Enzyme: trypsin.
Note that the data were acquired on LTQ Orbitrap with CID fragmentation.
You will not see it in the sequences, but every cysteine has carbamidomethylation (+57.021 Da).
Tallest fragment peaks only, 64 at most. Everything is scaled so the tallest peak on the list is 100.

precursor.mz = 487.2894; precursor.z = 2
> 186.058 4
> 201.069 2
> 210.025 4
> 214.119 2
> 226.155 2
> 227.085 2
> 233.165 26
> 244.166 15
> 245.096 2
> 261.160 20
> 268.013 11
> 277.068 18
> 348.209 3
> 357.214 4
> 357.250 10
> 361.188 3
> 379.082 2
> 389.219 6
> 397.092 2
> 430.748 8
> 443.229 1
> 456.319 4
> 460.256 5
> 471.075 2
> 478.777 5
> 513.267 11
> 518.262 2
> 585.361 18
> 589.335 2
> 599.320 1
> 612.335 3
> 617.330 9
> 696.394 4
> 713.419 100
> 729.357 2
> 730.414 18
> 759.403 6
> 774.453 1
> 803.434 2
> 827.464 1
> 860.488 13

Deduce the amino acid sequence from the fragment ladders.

The 2+ precursor ion, m/z 487.2894, has neutral mass 972.564 Da.

Series: y; read from: C-terminus; start: water plus a proton (19.018):
y2 244.166: +225.148 = a gap that may be K + P (this step gives no order)
y3 357.250: +113.084 = L/I
y4 456.319: +99.069 = V
y5 585.361: +129.042 = E
y6 713.419: +128.058 = Q
y7 860.488: +147.069 = F
Remaining mass between the last y ion and MH+: 113.08 = L/I

Start at 1.007 (a proton) and follow the b series from the N-terminus:
b2 261.160: +260.153 = a gap that may be F + L/I (this step gives no order)
b3 389.219: +128.059 = Q
b4 518.262: +129.043 = E
b5 617.330: +99.068 = V
b6 730.414: +113.084 = L/I
b7 827.464: +97.050 = P
Step from the final b ion to the whole peptide (MH+ - H2O): 128.10 = K

Calculated mass 972.564 Da; matched peptide IFQEVLPK. The ladders do not distinguish L from I.

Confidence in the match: 99%
Ions assigned:
y2-H2O	226.155
a2	233.165
y2	244.166
b2	261.160
y6-H2O(2+)	348.209
y6(2+)	357.214
y3	357.250
b3	389.219
y7(2+)	430.748
y4	456.319
prec-NH3(2+)	478.777
b4	518.262
y5	585.361
a5	589.335
b5-H2O	599.320
b5	617.330
y6-NH3	696.394
y6	713.419
b6	730.414
b7	827.464
y7	860.488